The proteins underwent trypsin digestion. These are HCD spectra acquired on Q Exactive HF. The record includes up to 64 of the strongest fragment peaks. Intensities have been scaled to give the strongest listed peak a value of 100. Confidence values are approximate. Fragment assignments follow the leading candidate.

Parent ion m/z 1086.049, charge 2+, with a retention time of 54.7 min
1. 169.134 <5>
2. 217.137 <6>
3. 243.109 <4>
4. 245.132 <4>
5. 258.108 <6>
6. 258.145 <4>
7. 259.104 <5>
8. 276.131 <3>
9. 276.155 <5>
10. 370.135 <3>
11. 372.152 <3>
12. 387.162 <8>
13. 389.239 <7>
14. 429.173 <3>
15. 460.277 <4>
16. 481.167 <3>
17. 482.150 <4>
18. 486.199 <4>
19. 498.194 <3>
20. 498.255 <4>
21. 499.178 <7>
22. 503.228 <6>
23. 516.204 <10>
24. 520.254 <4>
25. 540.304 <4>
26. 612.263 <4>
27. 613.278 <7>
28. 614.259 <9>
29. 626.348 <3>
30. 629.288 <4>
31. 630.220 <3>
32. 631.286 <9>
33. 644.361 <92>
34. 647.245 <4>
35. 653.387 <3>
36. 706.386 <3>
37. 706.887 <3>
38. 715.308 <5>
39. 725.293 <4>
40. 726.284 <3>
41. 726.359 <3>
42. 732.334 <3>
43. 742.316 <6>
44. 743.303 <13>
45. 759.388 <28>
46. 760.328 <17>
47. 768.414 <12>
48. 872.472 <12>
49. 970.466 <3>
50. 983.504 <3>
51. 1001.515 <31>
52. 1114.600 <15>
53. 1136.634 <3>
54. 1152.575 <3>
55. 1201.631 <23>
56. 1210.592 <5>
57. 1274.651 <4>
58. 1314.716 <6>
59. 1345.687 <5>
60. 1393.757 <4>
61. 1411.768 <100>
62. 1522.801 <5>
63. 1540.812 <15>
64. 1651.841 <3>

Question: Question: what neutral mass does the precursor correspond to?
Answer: Using (m/z − 1.00728) × 2, the mass is 2170.083 Da.

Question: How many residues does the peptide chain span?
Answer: The peptide has 20 residues.

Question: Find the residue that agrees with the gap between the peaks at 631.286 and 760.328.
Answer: For a gap of 129.042, the match is glutamate (E), with residue mass 129.043.

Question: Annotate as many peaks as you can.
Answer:
276.155 y2 +EK
389.239 y3 +L
460.277 y4 +A
644.361 y6 +PS
759.388 y7 +D
872.472 y8 +I
1001.515 y9 +E
1114.600 y10 +I
1201.631 y11 +S
1314.716 y12 +L
1411.768 y13 +P
706.386 y13^2
1540.812 y14 +E
245.132 b2 +LM
503.228 b5 +SGN
631.286 b6 +Q
760.328 b7 +E
970.466 b9 +PL
258.145 y2-H2O
626.348 y6-H2O
983.504 y9-H2O
1393.757 y13-H2O
1522.801 y14-H2O
1651.841 y15-NH3
486.199 b5-NH3
613.278 b6-H2O
614.259 b6-NH3
742.316 b7-H2O
743.303 b7-NH3
1152.575 b11-H2O
217.137 a2
732.334 a7
243.109 int(NQ)
258.108 int(QE)
259.104 int(SGN)
372.152 int(NQE)
387.162 int(SGNQ)
429.173 int(GNQE)
498.255 int(PSALE)
540.304 int(PLSIE)
653.387 int(PLSIEI)
706.887 y13^2 isotope

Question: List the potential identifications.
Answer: LMSGNQEPLSIEIDPSALEK
Est. probability: 99%